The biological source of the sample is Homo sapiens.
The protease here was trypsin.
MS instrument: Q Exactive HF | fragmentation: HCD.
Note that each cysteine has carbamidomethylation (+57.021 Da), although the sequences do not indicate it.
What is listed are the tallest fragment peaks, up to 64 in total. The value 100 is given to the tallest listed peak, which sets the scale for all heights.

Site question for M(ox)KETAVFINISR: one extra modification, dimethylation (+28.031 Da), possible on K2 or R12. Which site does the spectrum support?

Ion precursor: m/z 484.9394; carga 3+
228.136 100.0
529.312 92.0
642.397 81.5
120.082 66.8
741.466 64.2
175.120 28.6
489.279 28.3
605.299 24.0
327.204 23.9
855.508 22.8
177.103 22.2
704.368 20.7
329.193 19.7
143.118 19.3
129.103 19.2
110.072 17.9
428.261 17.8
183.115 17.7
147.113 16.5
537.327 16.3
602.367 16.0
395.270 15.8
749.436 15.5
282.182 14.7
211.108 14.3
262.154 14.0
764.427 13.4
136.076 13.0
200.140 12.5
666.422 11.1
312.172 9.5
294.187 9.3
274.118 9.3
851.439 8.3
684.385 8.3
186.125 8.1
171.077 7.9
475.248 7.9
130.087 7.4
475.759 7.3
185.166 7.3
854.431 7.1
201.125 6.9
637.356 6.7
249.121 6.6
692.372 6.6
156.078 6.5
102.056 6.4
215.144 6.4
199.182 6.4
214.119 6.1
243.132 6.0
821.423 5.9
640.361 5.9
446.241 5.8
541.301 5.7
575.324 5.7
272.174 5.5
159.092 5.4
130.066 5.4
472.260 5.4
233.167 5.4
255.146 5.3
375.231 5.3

The modification resides on K2; written in full, M(ox)K(me2)ETAVFINISR. The site that agrees with y1 at 175.120, y4 at 489.279 and b5 at 605.299 is K2 and not R12.

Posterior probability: 0.85
Fragment assignments:
120.08,Imm-F
175.12,y1
489.28,y4
605.30,b5
704.37,b6
602.37,y5
749.44,y6
262.15,y2
851.44,b7
102.06,Imm-E
541.30,b5-CH4SO
575.32,y10(2+)
472.26,y4-NH3
375.23,y3